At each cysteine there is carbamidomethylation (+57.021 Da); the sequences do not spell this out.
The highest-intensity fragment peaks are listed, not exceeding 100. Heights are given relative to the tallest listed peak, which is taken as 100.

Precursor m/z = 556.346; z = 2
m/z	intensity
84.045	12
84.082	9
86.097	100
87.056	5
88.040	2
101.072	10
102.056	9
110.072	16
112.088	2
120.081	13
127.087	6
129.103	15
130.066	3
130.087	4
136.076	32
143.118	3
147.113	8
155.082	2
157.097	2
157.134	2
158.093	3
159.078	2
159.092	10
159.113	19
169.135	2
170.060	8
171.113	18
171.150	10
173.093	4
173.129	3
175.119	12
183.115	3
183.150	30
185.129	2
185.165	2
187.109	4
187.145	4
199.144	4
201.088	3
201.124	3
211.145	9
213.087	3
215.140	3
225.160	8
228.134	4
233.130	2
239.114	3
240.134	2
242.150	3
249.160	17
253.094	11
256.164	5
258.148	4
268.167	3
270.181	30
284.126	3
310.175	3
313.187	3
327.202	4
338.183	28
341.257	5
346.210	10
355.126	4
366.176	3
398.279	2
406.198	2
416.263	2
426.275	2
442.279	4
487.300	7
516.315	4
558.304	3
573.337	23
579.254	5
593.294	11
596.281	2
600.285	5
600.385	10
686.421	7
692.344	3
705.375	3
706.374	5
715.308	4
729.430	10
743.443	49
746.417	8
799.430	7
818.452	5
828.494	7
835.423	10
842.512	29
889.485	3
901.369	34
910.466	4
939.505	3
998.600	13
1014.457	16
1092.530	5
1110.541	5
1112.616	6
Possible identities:
1. IGVVGLGGIAQK, probability 0.99
Elemental formula: C50H90N14O14; Share of listed intensity explained: 42%; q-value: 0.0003; Precursor neutral mass: 1110.677 Da; Residues the ladder does not order: G8-I9, A10-Q11
Peak annotations:
84.045: imm(Q-NH3)
84.082: imm(K-NH3)
86.097: imm(L/I)
101.072: imm(Q)
129.103: y1-H2O
130.087: y1-NH3
143.118: a2
147.113: y1
171.113: b2
228.134: internal GLG
242.150: internal GIA
256.164: internal GVV
258.148: y2-NH3
270.181: b3
313.187: internal IAQ
327.202: internal VGLG
346.210: y3
398.279: a5
426.275: b5
516.315: y5
573.337: y6
686.421: y7
743.443: y8
842.512: y9
998.600: y11

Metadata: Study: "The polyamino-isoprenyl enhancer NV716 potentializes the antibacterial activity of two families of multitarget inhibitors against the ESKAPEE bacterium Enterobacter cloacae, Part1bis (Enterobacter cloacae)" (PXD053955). Species of origin: Enterobacter cloacae. The sample: strain: ATCC 23355; material: cell lysate; extract: streptavidin enrichment of click-labelled proteins. Proteins were digested with trypsin. Mass spectrometer: Q Exactive Plus. These are deconvoluted peaks, so an ion of higher charge, the precursor included, can appear at its 1+ m/z.